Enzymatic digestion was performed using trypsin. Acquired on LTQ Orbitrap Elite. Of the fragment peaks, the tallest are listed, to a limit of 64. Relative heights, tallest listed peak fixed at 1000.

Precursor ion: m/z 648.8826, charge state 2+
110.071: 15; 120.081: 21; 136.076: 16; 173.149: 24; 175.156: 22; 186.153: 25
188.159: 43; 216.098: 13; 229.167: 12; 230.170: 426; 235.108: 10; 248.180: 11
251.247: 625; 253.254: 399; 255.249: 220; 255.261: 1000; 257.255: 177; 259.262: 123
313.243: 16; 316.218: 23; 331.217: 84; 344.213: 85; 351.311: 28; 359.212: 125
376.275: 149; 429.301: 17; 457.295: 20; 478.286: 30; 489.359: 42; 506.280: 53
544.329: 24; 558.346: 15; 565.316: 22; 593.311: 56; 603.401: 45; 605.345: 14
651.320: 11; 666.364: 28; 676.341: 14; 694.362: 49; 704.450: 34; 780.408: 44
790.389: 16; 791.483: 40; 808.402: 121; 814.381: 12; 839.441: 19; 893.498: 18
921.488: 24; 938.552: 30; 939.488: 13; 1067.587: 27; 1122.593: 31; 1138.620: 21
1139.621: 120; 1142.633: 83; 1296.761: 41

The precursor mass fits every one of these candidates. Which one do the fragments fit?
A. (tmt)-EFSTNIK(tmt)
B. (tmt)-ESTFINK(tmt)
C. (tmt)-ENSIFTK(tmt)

Answer: A, (tmt)-EFSTNIK(tmt). b and y ion matches: 12 for A, 6 for B and 4 for C.

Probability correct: 0.99
What each peak is:
376.275: y1
489.359: y2
603.401: y3
704.450: y4
791.483: y5
938.552: y6
359.212: b1
506.280: b2
593.311: b3
694.362: b4
808.402: b5
921.488: b6
344.213: y4-NH3++
790.389: b5-H2O
331.217: a1
478.286: a2
565.316: a3
666.364: a4
780.408: a5
1296.761: precursor
120.081: imm F
230.170: tag ion